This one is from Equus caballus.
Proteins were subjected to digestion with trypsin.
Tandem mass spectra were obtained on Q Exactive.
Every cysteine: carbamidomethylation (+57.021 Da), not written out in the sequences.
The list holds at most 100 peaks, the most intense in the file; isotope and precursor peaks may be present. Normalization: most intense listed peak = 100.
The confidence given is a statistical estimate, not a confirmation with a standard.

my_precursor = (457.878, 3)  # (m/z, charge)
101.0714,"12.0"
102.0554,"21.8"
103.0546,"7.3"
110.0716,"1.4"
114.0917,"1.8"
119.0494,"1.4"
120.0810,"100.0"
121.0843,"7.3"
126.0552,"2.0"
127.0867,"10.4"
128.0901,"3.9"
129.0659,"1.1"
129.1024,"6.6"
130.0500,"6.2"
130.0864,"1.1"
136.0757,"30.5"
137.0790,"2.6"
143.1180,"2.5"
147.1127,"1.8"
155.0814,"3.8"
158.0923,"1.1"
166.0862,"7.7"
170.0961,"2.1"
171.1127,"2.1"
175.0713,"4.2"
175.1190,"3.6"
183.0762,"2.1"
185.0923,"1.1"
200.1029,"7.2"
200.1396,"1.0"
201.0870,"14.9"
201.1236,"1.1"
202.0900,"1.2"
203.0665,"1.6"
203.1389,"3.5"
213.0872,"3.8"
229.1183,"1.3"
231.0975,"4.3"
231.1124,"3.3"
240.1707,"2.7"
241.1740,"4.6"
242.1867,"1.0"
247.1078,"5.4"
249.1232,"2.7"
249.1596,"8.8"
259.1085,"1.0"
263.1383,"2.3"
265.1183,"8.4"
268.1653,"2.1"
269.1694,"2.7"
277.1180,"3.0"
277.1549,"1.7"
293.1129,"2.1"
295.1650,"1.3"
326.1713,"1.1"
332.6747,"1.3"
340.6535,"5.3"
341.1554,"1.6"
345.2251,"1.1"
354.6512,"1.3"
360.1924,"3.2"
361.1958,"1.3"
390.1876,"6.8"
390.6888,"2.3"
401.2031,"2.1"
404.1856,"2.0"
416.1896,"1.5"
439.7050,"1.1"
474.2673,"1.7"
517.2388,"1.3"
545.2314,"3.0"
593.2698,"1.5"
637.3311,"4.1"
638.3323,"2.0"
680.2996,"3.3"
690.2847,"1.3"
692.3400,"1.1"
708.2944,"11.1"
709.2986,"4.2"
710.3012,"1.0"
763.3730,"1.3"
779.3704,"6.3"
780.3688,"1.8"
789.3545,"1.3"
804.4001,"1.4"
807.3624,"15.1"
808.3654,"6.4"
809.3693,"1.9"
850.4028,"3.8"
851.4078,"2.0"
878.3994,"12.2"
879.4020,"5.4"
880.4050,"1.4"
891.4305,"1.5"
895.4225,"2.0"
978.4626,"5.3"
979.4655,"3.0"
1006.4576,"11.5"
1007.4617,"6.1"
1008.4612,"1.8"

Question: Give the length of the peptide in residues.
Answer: A total of 12 residues.

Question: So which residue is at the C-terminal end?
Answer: Alanine (A)

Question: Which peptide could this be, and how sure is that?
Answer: DSGREYVAQFEA
Match probability: 0.99
Runners-up: none close

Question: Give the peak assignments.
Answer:
203.0665,b2
416.1896,b4
545.2314,b5
708.2944,b6
354.6512,b6++
807.3624,b7
404.1856,b7++
878.3994,b8
439.7050,b8++
1006.4576,b9
201.0870,y2-H2O
690.2847,b6-H2O
789.3545,b7-H2O
175.0713,a2
517.2388,a5
680.2996,a6
779.3704,a7
850.4028,a8
978.4626,a9
143.1180,internal-VA-CO
171.1127,internal-VA
200.1029,internal-AQ
249.1232,internal-FE-CO
259.1085,internal-FE-H2O
263.1383,internal-YV
265.1183,internal-EY-CO
277.1180,internal-FE
293.1129,internal-EY
101.0714,imm(Q)
102.0554,imm(E)
120.0810,imm(F)
136.0757,imm(Y)
121.0843,imm(F) isotope
137.0790,imm(Y) isotope
202.0900,y2-H2O isotope
709.2986,b6 isotope
710.3012,b6 2nd isotope
780.3688,a7 isotope
808.3654,b7 isotope
809.3693,b7 2nd isotope
851.4078,a8 isotope
879.4020,b8 isotope
880.4050,b8 2nd isotope
979.4655,a9 isotope
1007.4617,b9 isotope
1008.4612,b9 2nd isotope